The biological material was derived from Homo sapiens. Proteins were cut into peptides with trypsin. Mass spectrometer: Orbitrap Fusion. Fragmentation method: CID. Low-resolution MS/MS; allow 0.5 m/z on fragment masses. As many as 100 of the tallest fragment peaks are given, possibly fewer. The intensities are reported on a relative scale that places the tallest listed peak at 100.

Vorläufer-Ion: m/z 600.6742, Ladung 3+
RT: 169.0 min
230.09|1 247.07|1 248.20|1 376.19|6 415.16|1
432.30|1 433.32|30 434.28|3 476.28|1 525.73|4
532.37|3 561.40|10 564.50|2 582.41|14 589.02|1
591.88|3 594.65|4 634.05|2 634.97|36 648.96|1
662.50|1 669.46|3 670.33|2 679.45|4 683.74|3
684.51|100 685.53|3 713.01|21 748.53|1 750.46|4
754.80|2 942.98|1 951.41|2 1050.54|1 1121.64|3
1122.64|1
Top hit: [+229.1629]-K[+229.1629]YYHADMGK[+229.1629]
Assignment confidence: very high
Mods: a TMT 6/10/11-plex tag on the N-terminus, a TMT 6/10/11-plex tag on K1 and a TMT 6/10/11-plex tag on K9
Matched intensity: 63%
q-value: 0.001
Protein: VPS10 domain-containing receptor SorCS2 (SORCS2, Q96PQ0)
Species: Homo sapiens
Order taken from the database: K1-A5, D6-M7
Fragment ions: y2 at 433.32, y2 iso1 at 434.28, b5++ at 561.40, precursor-H2O+++ at 594.65, y4 at 679.45, b7++ at 684.51, b8++ at 713.01, b5 at 1121.64, b5 iso1 at 1122.64